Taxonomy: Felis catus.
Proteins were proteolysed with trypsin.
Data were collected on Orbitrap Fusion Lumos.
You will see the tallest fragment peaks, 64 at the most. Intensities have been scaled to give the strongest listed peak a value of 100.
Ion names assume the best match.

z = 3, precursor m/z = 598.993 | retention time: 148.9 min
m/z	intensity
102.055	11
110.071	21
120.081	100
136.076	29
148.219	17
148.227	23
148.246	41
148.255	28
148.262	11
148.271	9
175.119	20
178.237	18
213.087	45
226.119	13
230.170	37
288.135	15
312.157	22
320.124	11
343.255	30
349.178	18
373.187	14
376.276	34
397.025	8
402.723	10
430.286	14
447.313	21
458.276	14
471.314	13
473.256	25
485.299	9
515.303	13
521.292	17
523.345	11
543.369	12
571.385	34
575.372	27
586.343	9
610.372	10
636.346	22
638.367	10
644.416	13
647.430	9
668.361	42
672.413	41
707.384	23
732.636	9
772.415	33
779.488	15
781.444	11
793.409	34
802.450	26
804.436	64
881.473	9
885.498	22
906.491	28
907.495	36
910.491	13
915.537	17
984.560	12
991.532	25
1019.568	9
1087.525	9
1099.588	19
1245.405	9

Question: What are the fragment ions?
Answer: 175.119 [y1+], 636.346 [y5+], 707.384 [y6+], 804.436 [y7+], 402.723 [y7++], 343.255 [b1+], 430.286 [b2+], 543.369 [b3+], 672.413 [b4+], 991.532 [b7+], 644.416 [a4+], 320.124 [internal-FGD], 102.055 [imm E], 120.081 [imm F], 230.170 [cleaved tag]

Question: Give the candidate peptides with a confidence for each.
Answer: [TMT6plex]-LSLEFGDPANSLFR (confident, 99%)

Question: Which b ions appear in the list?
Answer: b1, b2, b3, b4 and b7.